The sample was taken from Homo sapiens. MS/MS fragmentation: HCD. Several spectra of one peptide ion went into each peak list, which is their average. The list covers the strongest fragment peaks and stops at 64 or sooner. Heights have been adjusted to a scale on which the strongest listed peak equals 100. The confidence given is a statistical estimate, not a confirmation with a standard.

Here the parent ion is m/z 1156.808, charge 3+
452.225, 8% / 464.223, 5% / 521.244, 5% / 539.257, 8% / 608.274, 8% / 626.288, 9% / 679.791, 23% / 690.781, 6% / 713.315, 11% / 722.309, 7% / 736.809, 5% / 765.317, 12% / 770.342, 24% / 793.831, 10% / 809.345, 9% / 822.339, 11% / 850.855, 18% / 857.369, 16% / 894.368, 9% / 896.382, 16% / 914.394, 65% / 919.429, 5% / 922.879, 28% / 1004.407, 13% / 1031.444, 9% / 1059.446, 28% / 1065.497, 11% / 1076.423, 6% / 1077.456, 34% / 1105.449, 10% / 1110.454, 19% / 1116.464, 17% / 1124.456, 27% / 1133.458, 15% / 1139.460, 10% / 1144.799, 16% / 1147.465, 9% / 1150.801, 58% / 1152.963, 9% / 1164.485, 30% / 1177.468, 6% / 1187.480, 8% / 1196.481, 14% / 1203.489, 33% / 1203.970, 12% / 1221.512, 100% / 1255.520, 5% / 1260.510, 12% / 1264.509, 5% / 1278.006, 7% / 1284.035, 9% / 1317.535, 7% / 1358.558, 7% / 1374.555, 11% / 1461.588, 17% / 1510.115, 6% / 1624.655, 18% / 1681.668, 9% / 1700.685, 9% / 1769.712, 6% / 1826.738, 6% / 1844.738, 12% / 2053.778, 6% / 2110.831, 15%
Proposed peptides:
* RGSYGSGGSSYGSGGGSYGSGGGGGGHGSYGSGSSSGGYR	0.99
Elemental formula: C139H198N48O58
Calculated monoisotopic mass: 3467.4020 Da
Bond coverage: 32 of 39
Protein match: Keratin, type II cytoskeletal 1 (KRT1, P04264)
Taxon: Homo sapiens
Labelled peaks: 452.225 (y(4)) | 464.223 (b(4)) | 521.244 (b(5)) | 539.257 (y(5)) | 608.274 (b(6)) | 626.288 (y(6)) | 679.791 (y(14)^2+) | 713.315 (y(7)) | 722.309 (b(8)) | 736.809 (y(16)^2+) | 765.317 (y(17)^2+) | 770.342 (y(8)) | 793.831 (y(18)^2+) | 809.345 (b(9)) | 822.339 (y(19)^2+) | 850.855 (y(20)^2+) | 857.369 (y(9)) | 894.368 (y(21)^2+) | 896.382 (b(10)) | 914.394 (y(10)) | 922.879 (y(22)^2+) | 1004.407 (y(23)^2+) | 1031.444 (a(11)) | 1059.446 (b(11)) | 1076.423 (y(25)^2+) | 1077.456 (y(11)) | 1116.464 (b(12)) | 1124.456 (b(27)^2+) | 1133.458 (y(27)^2+) | 1147.465 (y(12)-NH3) | 1150.801 (prec-H2O^3+) | 1152.963 (b(28)^2+) | 1164.485 (y(12)) | 1187.480 (b(29)-H2O^2+) | 1196.481 (b(29)^2+) | 1203.489 (b(13)) | 1221.512 (y(13)) | 1260.510 (b(14)) | 1278.006 (b(30)^2+) | 1317.535 (b(15)) | 1358.558 (y(14)) | 1374.555 (b(16)) | 1461.588 (b(17)) | 1624.655 (b(18)) | 1681.668 (b(19)) | 1700.685 (y(20)) | 1769.712 (y(21)-H2O) | 1826.738 (y(22)-H2O) | 1844.738 (y(22)) | 2053.778 (b(25)) | 2110.831 (b(26))